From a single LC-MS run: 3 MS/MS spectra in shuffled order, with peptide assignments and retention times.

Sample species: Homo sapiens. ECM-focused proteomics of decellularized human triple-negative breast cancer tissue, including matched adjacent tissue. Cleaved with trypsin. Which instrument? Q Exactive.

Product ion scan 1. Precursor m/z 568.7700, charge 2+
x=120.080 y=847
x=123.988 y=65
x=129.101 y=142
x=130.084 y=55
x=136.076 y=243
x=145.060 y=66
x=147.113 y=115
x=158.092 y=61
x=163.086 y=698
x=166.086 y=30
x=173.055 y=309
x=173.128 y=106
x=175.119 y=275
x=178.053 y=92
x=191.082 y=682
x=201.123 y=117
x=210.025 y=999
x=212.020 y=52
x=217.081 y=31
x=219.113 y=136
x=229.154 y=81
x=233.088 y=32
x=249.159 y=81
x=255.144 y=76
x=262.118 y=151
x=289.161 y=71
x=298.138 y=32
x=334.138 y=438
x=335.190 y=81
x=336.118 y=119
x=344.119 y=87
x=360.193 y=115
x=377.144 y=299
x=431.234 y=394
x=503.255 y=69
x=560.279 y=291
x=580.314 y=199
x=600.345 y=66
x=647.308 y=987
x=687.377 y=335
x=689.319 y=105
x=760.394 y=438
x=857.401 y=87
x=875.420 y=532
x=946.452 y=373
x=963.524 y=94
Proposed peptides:
1. [Carbamyl]-FADLSEAANR (prob. 90%)
Assignments: 120.08 is immonium F | 158.09 is y1-NH3 | 163.09 is a1 | 173.13 is int(LS-CO) | 175.12 is y1 | 191.08 is b1 | 201.12 is int(LS) | 217.08 is int(SE) | 262.12 is b2 | 289.16 is y2 | 377.14 is b3 | 431.23 is y4 | 560.28 is y5 | 647.31 is y6 | 760.39 is y7 | 857.40 is y8-H2O | 875.42 is y8 | 946.45 is y9
tR = 97.2 min

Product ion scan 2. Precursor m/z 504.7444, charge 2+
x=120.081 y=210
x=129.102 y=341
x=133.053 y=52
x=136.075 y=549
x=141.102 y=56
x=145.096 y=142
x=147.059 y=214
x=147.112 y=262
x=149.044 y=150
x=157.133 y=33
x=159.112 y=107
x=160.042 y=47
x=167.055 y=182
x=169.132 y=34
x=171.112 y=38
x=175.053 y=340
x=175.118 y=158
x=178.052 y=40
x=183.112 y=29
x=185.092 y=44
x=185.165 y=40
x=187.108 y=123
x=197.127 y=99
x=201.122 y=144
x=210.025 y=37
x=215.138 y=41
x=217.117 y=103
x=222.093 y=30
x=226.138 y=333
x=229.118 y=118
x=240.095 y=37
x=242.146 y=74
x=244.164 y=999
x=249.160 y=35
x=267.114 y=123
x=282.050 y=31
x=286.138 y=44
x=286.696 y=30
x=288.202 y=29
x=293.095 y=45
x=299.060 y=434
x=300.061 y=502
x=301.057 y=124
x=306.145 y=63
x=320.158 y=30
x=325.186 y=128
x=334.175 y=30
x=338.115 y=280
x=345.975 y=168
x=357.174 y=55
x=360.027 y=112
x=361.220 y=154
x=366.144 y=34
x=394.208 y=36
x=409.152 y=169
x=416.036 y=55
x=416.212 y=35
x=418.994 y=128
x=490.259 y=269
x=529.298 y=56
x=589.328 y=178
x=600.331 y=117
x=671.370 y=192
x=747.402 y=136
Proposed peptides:
1. [Carbamyl]-MYAALGDPK (prob. 90%)
Assignments: 129.10 is y1-H2O | 136.08 is immonium Y | 147.06 is a1 | 147.11 is y1 | 175.05 is b1 | 244.16 is y2 | 286.14 is int(LGD) | 306.15 is int(YAA) | 338.12 is b2 | 357.17 is int(ALGD) | 409.15 is b3 | 416.21 is y4 | 529.30 is y5 | 600.33 is y6 | 671.37 is y7
tR = 94.6 min

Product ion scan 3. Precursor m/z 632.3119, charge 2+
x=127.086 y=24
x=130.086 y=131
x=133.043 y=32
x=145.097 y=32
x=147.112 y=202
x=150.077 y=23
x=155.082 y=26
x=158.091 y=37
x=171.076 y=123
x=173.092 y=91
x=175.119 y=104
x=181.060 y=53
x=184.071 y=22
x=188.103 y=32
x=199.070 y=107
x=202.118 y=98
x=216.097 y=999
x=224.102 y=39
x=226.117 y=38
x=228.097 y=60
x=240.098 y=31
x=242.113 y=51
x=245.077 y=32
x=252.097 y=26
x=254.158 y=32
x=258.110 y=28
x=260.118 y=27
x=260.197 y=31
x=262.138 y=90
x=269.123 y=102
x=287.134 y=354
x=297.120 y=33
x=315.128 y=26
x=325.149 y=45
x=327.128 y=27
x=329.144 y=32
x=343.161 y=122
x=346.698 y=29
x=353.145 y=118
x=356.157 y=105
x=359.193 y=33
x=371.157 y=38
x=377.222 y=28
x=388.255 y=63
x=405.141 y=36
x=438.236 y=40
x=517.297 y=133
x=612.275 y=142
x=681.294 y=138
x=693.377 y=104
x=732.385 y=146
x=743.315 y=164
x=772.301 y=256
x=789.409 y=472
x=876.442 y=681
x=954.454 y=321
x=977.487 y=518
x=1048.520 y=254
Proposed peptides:
1. TNATSGGSAEQIK (prob. 99%)
Assignments: 130.09 is y1-NH3 | 145.10 is int(AT-CO) | 147.11 is y1 | 155.08 is int(AT-H2O) | 173.09 is int(AT) | 188.10 is a2 | 199.07 is b2-NH3 | 216.10 is b2 | 240.10 is int(EQ-H2O) | 258.11 is int(EQ) | 260.20 is y2 | 269.12 is b3-H2O | 287.13 is b3 | 329.14 is int(AEQ) | 371.16 is b4-NH3 | 388.26 is y3 | 517.30 is y4 | 732.39 is y7 | 789.41 is y8 | 876.44 is y9 | 977.49 is y10 | 1048.52 is y11
tR = 36.1 min